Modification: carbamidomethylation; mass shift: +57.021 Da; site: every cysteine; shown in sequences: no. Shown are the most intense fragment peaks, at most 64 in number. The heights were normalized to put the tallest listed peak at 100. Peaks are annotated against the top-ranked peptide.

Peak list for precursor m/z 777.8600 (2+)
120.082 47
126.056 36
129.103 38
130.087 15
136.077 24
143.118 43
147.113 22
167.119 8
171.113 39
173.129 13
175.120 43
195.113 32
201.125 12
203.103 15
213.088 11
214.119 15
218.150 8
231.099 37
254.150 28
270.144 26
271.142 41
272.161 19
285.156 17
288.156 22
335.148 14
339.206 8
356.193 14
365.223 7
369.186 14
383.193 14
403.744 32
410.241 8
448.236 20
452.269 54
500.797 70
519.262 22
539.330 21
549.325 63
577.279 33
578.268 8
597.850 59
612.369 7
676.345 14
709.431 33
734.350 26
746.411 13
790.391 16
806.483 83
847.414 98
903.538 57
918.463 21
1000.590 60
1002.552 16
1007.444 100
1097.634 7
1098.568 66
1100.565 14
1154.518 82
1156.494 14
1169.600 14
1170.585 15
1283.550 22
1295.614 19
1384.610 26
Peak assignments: 120.082 = imm F, 143.118 = a2, 171.113 = b2, 175.120 = y1, 254.150 = b3-H2O, 271.142 = int(GNV), 272.161 = b3, 335.148 = y2, 383.193 = b4-H2O, 448.236 = y3, 577.279 = y4, 676.345 = y5, 790.391 = y6, 847.414 = y7, 1007.444 = y8, 1154.518 = y9, 1283.550 = y10, 1384.610 = y11
Putative peptide: AVTEFCGNVELCR (confidence 99%)
Modifications: only the fixed ones; Calculated mass: 1553.6966 Da; Explained intensity: 37%; Cleavages seen: 11 of 12; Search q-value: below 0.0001; Taxon: Arabidopsis thaliana; Measured neutral mass: 1553.705 Da; Order not shown by the fragments: A1-V2

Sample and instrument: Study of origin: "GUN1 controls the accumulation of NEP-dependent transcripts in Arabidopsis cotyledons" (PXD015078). This one is from Arabidopsis thaliana. Recorded for this sample: strain: Col-0; genotype: wild type; material: seedlings (cotyledons); treatment: none (no lincomycin); time: 6 days after sowing; extract: soluble protein fraction. Proteins were subjected to digestion with trypsin. Instrument used: Q Exactive.